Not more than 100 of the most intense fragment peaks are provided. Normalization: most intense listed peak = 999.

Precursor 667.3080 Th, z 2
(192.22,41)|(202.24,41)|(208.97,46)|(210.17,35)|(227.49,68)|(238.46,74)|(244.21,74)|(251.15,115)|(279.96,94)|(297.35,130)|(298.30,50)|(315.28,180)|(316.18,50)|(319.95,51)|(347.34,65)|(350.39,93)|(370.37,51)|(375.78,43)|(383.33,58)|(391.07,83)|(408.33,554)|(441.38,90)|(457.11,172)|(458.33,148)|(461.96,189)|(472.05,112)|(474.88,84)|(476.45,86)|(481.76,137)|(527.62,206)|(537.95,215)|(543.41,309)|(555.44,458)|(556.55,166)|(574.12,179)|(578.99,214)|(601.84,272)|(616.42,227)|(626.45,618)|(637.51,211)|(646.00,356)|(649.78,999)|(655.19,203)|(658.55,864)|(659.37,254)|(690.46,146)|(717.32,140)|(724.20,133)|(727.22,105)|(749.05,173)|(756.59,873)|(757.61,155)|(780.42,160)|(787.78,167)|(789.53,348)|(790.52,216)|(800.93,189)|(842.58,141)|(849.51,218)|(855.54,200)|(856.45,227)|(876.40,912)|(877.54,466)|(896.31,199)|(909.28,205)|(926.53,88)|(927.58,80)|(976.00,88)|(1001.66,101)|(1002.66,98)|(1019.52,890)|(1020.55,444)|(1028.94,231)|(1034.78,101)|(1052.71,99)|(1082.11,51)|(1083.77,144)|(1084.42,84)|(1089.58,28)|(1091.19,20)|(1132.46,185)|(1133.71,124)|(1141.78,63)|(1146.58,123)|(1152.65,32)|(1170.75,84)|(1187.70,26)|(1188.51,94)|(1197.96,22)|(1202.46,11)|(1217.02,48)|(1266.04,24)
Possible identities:
1. NSLE[Methyl]SYAFNM[Oxidation]K (highly likely, 90%)
Chemical formula: C58H88N14O20S; Intensity explained: 40%; Cleavages seen: 8 of 10; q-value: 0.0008; Order taken from the database: N1-S2, N9-M10
Peak assignments:
876.40 y7
1019.52 y8
658.55 prec-H2O^2
626.45 y5
408.33 y3
877.54 y7+i
555.44 y4
1020.55 y8+i
789.53 y6
790.52 y6+i
1132.46 y9
315.28 b3
556.55 y4+i
690.46 b6-H2O
297.35 b3-H2O
1001.66 y8-H2O
441.38 b4-NH3
926.53 b8
202.24 b2
1187.70 b10

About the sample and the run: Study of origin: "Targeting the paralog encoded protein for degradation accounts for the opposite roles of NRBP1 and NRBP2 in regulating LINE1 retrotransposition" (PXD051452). The sample was taken from Homo sapiens. Experimental condition: strain: MCF-7; material: cells; extract: immunoprecipitate, in-gel trypsin digest. The proteins underwent trypsin digestion. MS2 resolution: low (0.5 m/z tolerance).